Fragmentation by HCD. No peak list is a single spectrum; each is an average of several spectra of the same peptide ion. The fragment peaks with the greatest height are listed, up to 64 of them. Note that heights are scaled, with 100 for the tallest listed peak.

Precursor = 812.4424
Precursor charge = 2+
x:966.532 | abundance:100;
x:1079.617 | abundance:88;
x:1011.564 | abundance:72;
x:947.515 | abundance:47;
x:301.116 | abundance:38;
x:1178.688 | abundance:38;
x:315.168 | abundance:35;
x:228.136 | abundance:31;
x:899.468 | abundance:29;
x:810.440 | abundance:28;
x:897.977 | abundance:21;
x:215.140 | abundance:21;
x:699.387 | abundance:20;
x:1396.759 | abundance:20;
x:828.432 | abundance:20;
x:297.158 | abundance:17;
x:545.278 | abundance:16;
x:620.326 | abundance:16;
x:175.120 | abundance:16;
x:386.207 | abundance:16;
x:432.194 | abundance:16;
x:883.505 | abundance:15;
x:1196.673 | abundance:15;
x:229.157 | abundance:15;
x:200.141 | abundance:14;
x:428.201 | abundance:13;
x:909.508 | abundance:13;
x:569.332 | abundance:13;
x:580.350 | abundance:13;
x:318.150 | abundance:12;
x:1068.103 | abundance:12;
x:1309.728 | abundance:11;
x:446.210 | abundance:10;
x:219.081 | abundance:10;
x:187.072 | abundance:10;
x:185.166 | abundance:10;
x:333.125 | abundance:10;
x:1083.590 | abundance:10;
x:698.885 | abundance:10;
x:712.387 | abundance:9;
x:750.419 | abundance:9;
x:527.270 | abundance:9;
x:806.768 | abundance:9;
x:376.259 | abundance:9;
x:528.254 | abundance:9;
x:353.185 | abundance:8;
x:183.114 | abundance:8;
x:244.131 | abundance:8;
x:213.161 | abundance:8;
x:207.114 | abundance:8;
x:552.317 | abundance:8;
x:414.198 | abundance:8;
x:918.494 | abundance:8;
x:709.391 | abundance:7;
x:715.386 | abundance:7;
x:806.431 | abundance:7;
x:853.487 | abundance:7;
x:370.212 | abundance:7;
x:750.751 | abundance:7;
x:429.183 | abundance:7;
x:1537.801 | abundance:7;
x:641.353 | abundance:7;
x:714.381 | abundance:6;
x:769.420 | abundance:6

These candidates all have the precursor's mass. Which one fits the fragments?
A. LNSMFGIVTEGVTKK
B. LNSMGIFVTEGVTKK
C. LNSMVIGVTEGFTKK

Chosen: C (LNSMVIGVTEGFTKK). Series b and y, matched ions: 8 for A, 8 for B and 16 for C.

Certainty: 0.99
Matched peaks: y3 376.259; y5 580.350; y6 709.391; y7 810.440; y8 909.508; y9 966.532; y10 1079.617; y11 1178.688; y12 1309.728; y13 1396.759; y13++ 698.885; b2 228.136; b3 315.168; b4 446.210; b5 545.278; b7 715.386; b3-H2O 297.158; b4-H2O 428.201; b4-NH3 429.183; b5-H2O 527.270; b5-NH3 528.254; a2 200.141; internal VI-CO 185.166; internal EG 187.072; internal VI 213.161; internal SM 219.081; internal SMV 318.150; internal NSM 333.125; internal NSMV 432.194